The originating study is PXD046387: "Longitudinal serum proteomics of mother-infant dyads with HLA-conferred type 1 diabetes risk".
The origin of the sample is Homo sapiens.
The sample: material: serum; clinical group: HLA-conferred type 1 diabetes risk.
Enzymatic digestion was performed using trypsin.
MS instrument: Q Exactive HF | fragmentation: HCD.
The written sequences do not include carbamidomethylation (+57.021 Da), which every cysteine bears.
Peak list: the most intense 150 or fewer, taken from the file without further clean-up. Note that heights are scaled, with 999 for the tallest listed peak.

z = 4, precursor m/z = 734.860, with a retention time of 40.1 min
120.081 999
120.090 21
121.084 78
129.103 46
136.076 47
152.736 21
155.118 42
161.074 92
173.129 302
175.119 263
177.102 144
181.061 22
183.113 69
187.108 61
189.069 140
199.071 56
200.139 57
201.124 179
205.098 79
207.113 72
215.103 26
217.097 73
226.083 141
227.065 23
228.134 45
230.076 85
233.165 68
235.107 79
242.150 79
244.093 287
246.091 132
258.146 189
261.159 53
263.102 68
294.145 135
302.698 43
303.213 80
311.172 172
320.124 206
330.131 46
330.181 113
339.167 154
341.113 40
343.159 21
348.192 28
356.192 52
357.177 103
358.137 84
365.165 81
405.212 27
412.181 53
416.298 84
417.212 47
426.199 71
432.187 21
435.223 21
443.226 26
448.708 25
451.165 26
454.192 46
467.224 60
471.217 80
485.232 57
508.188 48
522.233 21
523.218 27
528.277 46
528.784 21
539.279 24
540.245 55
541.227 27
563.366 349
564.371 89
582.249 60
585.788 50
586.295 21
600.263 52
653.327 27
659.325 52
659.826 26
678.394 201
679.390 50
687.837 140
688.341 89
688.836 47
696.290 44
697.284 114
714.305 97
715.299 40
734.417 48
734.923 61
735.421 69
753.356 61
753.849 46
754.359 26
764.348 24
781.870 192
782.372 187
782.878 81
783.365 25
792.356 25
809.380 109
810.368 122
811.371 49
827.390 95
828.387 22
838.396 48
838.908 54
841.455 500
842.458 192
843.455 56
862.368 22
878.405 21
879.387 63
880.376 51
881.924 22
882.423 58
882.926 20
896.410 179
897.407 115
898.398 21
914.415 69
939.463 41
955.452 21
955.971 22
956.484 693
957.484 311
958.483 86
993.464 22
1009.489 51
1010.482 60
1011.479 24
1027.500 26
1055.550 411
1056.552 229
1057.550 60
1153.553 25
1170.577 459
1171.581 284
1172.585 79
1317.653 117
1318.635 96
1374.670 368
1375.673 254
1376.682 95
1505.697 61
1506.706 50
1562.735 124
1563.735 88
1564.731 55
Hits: {"ENIQDNISLFSLGMGFDVDYDFLKR": 0.99}
Molecular formula: C132H198N32O42S | Bond coverage: 22 of 24 | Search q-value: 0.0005 | Protein's organism: Homo sapiens
Labelled peaks: {"120.081": "immonium F", "121.084": "immonium F 13C", "136.076": "immonium Y", "161.074": "internal GM-CO", "173.129": "internal IS-CO", "175.119": "y1+", "177.102": "internal GF-CO", "183.113": "internal IS-H2O", "187.108": "internal DV-CO", "189.069": "internal GM", "200.139": "y3-NH3++", "201.124": "internal IS", "205.098": "internal GF", "207.113": "internal FS-CO", "215.103": "internal DV", "217.097": "internal FS-H2O", "226.083": "b2-H2O+", "227.065": "b2-NH3+", "228.134": "internal NI", "230.076": "internal DN", "233.165": "internal LF-CO", "235.107": "internal FS", "242.150": "internal IQ", "244.093": "b2+", "246.091": "internal GMG", "258.146": "internal SLG", "261.159": "internal LF", "263.102": "internal FD", "303.213": "y2+", "320.124": "internal GFD", "330.131": "internal DVD", "330.181": "internal SLF-H2O", "339.167": "b3-H2O+", "343.159": "internal DNI", "348.192": "internal SLF", "356.192": "internal NIQ", "357.177": "b3+", "358.137": "internal QDN", "405.212": "internal FSLG", "416.298": "y3+", "435.223": "internal SLFS", "451.165": "internal MGFD", "467.224": "b4-H2O+", "471.217": "internal NIQD", "485.232": "b4+", "528.277": "y8++", "528.784": "y8++ 13C", "563.366": "y4+", "564.371": "y4+ 13C", "582.249": "b5-H2O+", "585.788": "y9++", "586.295": "y9++ 13C", "600.263": "b5+", "659.325": "y10++", "659.826": "y10++ 13C", "678.394": "y5+", "687.837": "y11++", "688.341": "y11++ 13C", "688.836": "y11++ 13C2", "696.290": "b6-H2O+", "697.284": "b6-NH3+", "714.305": "b6+", "753.356": "y12++", "781.870": "y13++", "782.372": "y13++ 13C", "782.878": "y13++ 13C2", "809.380": "b7-H2O+", "810.368": "b7-NH3+", "811.371": "b7-NH3+ 13C", "827.390": "b7+", "828.387": "b7+ 13C", "841.455": "y6+", "842.458": "y6+ 13C", "843.455": "y6+ 13C2", "881.924": "y15++", "896.410": "b8-H2O+", "897.407": "b8-H2O+ 13C", "914.415": "b8+", "939.463": "y7-NH3+", "955.452": "y16++", "956.484": "y7+", "957.484": "y7+ 13C", "958.483": "y7+ 13C2", "1009.489": "b9-H2O+", "1010.482": "b9-NH3+", "1011.479": "b9-NH3+ 13C", "1027.500": "b9+", "1055.550": "y8+", "1056.552": "y8+ 13C", "1057.550": "y8+ 13C2", "1153.553": "y9-NH3+", "1170.577": "y9+", "1171.581": "y9+ 13C", "1172.585": "y9+ 13C2", "1317.653": "y10+", "1374.670": "b12+", "1375.673": "b12+ 13C", "1376.682": "b12+ 13C2", "1505.697": "y12+", "1506.706": "y12+ 13C", "1562.735": "b14+", "1563.735": "b14+ 13C", "1564.731": "b14+ 13C2"}